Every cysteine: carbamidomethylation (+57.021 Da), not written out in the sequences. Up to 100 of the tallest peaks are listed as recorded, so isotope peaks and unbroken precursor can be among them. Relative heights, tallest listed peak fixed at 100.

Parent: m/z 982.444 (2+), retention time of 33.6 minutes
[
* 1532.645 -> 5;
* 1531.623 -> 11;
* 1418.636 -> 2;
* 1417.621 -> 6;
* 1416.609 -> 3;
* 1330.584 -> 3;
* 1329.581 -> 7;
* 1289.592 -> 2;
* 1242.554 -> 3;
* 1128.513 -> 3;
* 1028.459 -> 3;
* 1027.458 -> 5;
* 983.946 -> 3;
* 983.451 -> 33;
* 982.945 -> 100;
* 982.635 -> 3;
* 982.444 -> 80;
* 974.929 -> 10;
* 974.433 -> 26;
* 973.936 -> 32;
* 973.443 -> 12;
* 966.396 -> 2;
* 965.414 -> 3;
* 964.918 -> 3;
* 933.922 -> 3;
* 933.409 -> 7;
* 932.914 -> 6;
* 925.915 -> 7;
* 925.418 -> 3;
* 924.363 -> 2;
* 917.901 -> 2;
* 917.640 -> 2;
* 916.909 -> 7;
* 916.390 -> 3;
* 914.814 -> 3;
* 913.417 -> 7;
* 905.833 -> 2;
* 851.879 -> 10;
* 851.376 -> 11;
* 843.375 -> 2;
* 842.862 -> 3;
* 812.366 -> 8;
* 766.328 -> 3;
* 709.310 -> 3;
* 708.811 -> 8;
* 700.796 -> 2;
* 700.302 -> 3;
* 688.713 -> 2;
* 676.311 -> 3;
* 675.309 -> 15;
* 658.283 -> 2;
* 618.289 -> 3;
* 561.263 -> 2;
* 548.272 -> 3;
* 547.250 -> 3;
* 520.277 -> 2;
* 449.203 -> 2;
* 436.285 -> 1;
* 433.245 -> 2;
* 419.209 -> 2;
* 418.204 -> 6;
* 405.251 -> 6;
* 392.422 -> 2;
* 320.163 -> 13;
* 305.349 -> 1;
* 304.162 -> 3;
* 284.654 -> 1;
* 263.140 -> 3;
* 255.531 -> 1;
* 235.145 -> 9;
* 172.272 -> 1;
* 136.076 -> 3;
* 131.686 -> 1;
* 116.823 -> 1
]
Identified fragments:
136.076 → immonium Y
235.145 → a2
263.140 → b2
320.163 → b3
405.251 → a4
418.204 → y3
419.209 → y3 iso1
433.245 → b4
449.203 → internal YGID
520.277 → a5
547.250 → y4
548.272 → b5
618.289 → y5
658.283 → y6-NH3
675.309 → y6
676.311 → y6 iso1
700.302 → y13-NH3(2+)
708.811 → y13(2+)
709.310 → y13(2+) iso1
766.328 → y14(2+)
812.366 → y7
842.862 → y16-NH3(2+)
851.376 → y16(2+)
851.879 → y16(2+) iso1
913.417 → y8
932.914 → y17(2+)
933.409 → y17(2+) iso1
973.443 → precursor-H2O(2+)
973.936 → precursor-NH3(2+)
974.433 → precursor-NH3(2+) iso1
974.929 → precursor-NH3(2+) iso2
982.444 → precursor(2+)
982.945 → precursor(2+) iso1
983.451 → precursor(2+) iso2
983.946 → precursor(2+) iso3
1027.458 → y9
1028.459 → y9 iso1
1128.513 → y10
1242.554 → y11
1289.592 → b12
1329.581 → y12
1330.584 → y12 iso1
1416.609 → y13
1417.621 → b14
1418.636 → b14 iso1
1531.623 → y14
Shortlist:
1. VYGIDSSNTNTHGAEERN (high, 99%)
Mods: none | Calculated monoisotopic mass: 1962.8668 Da | Bonds covered: 15 of 17 | From protein: Probable methyltransferase-like protein 25 (METTL25, Q8N6Q8) | Measured neutral mass: 1962.873 Da

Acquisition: Derived from Homo sapiens. The fragmentation method was HCD.